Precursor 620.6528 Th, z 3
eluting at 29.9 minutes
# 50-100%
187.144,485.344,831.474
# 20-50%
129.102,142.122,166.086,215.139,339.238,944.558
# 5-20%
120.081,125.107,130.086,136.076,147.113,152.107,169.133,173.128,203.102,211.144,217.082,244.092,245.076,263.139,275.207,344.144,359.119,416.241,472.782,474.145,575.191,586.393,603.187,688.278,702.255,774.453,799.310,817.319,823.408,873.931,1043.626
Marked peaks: 831.47 is y8, 485.34 is y4, 187.14 is a2, 944.56 is y9, 129.10 is y1-H2O, 339.24 is internal PLK, 215.14 is b2, 774.45 is y7, 147.11 is y1, 275.21 is y2, 244.09 is internal DQ, 359.12 is internal DDQ, 1043.63 is y10, 245.08 is internal DE, 586.39 is y5, 817.32 is b7, 130.09 is y1-NH3, 873.93 is y16²⁺, 211.14 is internal PL, 823.41 is y15²⁺, 474.15 is internal DDQD, 217.08 is internal TD, 472.78 is y9²⁺, 416.24 is y8²⁺, 344.14 is internal DEV, 688.28 is b6, 799.31 is b7-H2O
Top candidate: LTDDQDEVLGGMTPLKK
Estimated confidence: 0.99
Modified residues: none
Monoisotopic mass: 1858.9346 Da
Organism: Homo sapiens
Neutral mass: 1858.937 Da
Order not shown by the fragments: D3-D6, G11-M12, P14-L15

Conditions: The sample is from Homo sapiens. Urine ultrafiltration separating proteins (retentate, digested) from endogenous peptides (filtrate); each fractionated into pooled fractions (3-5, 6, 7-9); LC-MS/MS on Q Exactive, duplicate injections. The sample: material: urine; clinical group: healthy; extract: protein fraction (ultrafiltration retentate, digested); fraction: fraction 6; method: LC-MS/MS, Q Exactive. The technique used to fragment the peptides was HCD.